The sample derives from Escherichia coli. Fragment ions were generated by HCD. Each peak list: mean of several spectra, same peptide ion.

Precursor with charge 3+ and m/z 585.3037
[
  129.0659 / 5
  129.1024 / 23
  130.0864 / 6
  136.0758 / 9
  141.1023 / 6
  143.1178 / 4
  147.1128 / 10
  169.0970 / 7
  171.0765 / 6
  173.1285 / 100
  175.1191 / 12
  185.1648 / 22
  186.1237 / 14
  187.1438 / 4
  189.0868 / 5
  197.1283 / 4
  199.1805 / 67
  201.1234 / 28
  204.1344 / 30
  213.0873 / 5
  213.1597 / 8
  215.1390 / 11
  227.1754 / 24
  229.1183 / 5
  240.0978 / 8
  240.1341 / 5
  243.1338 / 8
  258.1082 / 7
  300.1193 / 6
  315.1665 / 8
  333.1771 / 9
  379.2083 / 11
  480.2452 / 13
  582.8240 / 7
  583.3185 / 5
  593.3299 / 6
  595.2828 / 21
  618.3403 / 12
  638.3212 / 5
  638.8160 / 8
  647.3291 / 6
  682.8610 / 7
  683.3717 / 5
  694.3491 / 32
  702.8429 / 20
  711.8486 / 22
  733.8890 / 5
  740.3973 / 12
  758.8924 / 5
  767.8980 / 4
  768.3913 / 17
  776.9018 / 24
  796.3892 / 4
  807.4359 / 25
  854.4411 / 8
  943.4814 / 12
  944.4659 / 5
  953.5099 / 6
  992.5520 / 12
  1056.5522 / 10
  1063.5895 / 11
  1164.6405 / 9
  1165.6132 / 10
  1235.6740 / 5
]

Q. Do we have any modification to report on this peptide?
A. Yes. To be listed: carboxymethylation on K9.

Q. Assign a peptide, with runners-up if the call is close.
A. SLSTEATAK[Carboxymethyl]IVSEFGR
P(correct): 99%
Competing matches: none found

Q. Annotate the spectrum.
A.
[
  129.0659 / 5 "n/a"
  129.1024 / 23 "n/a"
  130.0864 / 6 "n/a"
  136.0758 / 9 "n/a"
  141.1023 / 6 "n/a"
  143.1178 / 4 "n/a"
  147.1128 / 10 "n/a"
  169.0970 / 7 "n/a"
  171.0765 / 6 "n/a"
  173.1285 / 100 "a2"
  175.1191 / 12 "y1"
  185.1648 / 22 "n/a"
  186.1237 / 14 "n/a"
  187.1438 / 4 "n/a"
  189.0868 / 5 "n/a"
  197.1283 / 4 "n/a"
  199.1805 / 67 "n/a"
  201.1234 / 28 "b2"
  204.1344 / 30 "n/a"
  213.0873 / 5 "n/a"
  213.1597 / 8 "n/a"
  215.1390 / 11 "n/a"
  227.1754 / 24 "n/a"
  229.1183 / 5 "n/a"
  240.0978 / 8 "n/a"
  240.1341 / 5 "n/a"
  243.1338 / 8 "n/a"
  258.1082 / 7 "n/a"
  300.1193 / 6 "n/a"
  315.1665 / 8 "n/a"
  333.1771 / 9 "n/a"
  379.2083 / 11 "y3"
  480.2452 / 13 "n/a"
  582.8240 / 7 "n/a"
  583.3185 / 5 "y10++"
  593.3299 / 6 "n/a"
  595.2828 / 21 "y5"
  618.3403 / 12 "n/a"
  638.3212 / 5 "n/a"
  638.8160 / 8 "n/a"
  647.3291 / 6 "n/a"
  682.8610 / 7 "n/a"
  683.3717 / 5 "n/a"
  694.3491 / 32 "y6"
  702.8429 / 20 "n/a"
  711.8486 / 22 "n/a"
  733.8890 / 5 "y13++"
  740.3973 / 12 "n/a"
  758.8924 / 5 "n/a"
  767.8980 / 4 "n/a"
  768.3913 / 17 "y14-H2O++"
  776.9018 / 24 "n/a"
  796.3892 / 4 "n/a"
  807.4359 / 25 "y7"
  854.4411 / 8 "n/a"
  943.4814 / 12 "n/a"
  944.4659 / 5 "n/a"
  953.5099 / 6 "n/a"
  992.5520 / 12 "n/a"
  1056.5522 / 10 "n/a"
  1063.5895 / 11 "n/a"
  1164.6405 / 9 "n/a"
  1165.6132 / 10 "y10"
  1235.6740 / 5 "n/a"
]

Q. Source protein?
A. Small ribosomal subunit protein uS15 (rpsO, P0ADZ4), residues 2 to 17.

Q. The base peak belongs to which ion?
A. The peak at m/z 173.1285 is a2: the first 2 residues (SL), charge 1+, minus CO.